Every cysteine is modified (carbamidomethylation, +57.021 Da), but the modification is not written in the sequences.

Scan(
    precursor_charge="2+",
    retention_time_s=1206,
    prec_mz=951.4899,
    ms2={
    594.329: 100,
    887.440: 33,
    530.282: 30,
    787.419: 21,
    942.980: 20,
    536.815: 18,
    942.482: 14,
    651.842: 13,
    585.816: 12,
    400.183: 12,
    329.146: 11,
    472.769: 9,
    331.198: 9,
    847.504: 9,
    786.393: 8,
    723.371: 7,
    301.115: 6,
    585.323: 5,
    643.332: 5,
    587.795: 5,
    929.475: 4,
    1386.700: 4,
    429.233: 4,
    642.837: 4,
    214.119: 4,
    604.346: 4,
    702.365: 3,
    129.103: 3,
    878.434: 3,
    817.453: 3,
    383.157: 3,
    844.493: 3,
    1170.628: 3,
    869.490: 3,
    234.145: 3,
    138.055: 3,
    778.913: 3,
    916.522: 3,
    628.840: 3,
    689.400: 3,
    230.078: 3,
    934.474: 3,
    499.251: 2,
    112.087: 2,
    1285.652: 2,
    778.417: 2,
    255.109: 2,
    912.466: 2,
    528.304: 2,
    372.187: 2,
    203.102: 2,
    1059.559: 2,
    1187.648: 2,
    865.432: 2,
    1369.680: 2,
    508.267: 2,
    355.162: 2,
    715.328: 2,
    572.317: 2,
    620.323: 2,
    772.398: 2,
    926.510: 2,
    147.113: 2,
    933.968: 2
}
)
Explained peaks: {"147.113": "y_1", "234.145": "y_2", "331.198": "y_3", "689.400": "y_6", "817.453": "y_7", "916.522": "y_8", "536.815": "y_9^2", "1187.648": "y_10", "594.329": "y_10^2", "651.842": "y_11^2", "702.365": "y_12^2", "787.419": "y_14^2", "214.119": "b_2", "329.146": "b_3", "400.183": "b_4", "499.251": "b_5", "715.328": "b_7", "786.393": "b_14^2", "878.434": "b_16^2", "129.103": "y_1-H2O", "528.304": "y_9-NH3^2", "1170.628": "y_10-NH3", "585.323": "y_10-H2O^2", "585.816": "y_10-NH3^2", "1285.652": "y_11-NH3", "642.837": "y_11-H2O^2", "643.332": "y_11-NH3^2", "1386.700": "y_12-NH3", "778.417": "y_14-H2O^2", "778.913": "y_14-NH3^2", "383.157": "b_4-NH3", "372.187": "a_4", "942.482": "precursor-H2O^2", "942.980": "precursor-NH3^2", "203.102": "internal TT", "230.078": "internal ND", "301.115": "internal NDA", "112.087": "imm R-NH3"}
Proposed peptide: VNDAVTN[+0.9840]DRVQTTRPSK
Probability: 99%
Formula: C77H132N26O30
Precursor mass error: +2.6 ppm
Bond coverage: 13 of 16
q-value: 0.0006
Precursor neutral mass: 1900.965 Da
Order not fixed by the main ion series: V1-N2, T12-R14

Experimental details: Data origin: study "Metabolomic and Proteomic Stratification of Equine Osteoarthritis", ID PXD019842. Organism: Equus caballus. Sample details: material: synovial fluid; extract: native (no depletion). Digested with trypsin. Data acquired on Q Exactive.